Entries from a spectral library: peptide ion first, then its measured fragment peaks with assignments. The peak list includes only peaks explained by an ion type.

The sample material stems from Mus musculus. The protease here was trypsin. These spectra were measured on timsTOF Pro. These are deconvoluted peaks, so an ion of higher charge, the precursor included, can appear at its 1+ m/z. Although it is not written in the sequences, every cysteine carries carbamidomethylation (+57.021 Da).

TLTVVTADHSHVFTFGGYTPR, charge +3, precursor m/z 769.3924
298.174[57] (b3-H2O)
316.186[71] (b3)
397.244[105] (b4-H2O)
415.252[43] (b4)
593.298[25] (y5)
597.357[23] (b6-H2O)
650.323[88] (y6)
755.388[32] (b14^2)
797.395[88] (y7)
1037.515[30] (y19-H2O^2)
1045.509[57] (y9)
1162.584[83] (b11)
1261.652[132] (b12)
1390.717[36] (b13-H2O)
1408.716[34] (b13)
1491.754[44] (b14-H2O)
1505.728[85] (y13)
1792.840[529] (y16)
1891.905[521] (y17)
1990.973[310] (y18)
2075.007[46] (y19-NH3)
2092.024[1000] (y19)
2306.153[849] (precursor)
Certainty: high

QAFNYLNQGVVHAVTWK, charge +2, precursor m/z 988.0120
347.169[44] (b3)
434.241[72] (y3)
533.311[14] (y4)
604.343[24] (y5)
607.250[46] (b5-NH3)
713.353[20] (b13-NH3^2)
720.338[14] (b6-NH3)
762.884[18] (b14-NH3^2)
840.467[31] (y7)
915.456[19] (y16-NH3^2)
979.013[72] (precursor-H2O^2)
996.572[43] (y9)
1124.610[16] (y10)
1775.913[87] (y15)
1975.013[1000] (precursor)
Certainty: high

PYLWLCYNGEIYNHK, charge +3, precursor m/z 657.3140
261.122[168] (b2)
278.111[92] (internal-YN)
300.170[155] (internal-LW)
374.204[353] (b3)
398.211[92] (y3)
413.253[129] (internal-LWL)
460.198[181] (internal-WLC)
532.293[108] (a4)
544.253[121] (y4-NH3)
560.281[1000] (b4)
560.753[82] (y9-NH3^2)
645.373[79] (a5)
673.369[351] (b5)
674.364[681] (y5)
833.400[161] (b6)
860.424[518] (y7)
927.933[94] (y14-H2O^2)
974.466[112] (y8)
1137.528[204] (y9)
1280.542[307] (y10-NH3)
1410.645[197] (y11)
1596.725[255] (y12)
Certainty: high